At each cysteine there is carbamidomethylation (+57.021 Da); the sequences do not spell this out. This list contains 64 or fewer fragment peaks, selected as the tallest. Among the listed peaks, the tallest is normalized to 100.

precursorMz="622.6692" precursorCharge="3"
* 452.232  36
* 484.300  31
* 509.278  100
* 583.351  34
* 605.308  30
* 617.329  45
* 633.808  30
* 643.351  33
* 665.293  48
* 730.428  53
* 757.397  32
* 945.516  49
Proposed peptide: QLLHSVQDSQFVHSIK - about even, 60%
Precursor neutral mass: 1864.986 Da
Fragment assignments: 452.232 -> b8-H2O²⁺; 583.351 -> y5; 633.808 -> b11-NH3²⁺; 730.428 -> y6; 945.516 -> y8

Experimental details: Species: Arabidopsis thaliana. The sample: strain: Col-0; time: 2.5 weeks growth; medium: soil, 16 hour photoperiod. Proteins were digested with trypsin. Data acquired on Q Exactive.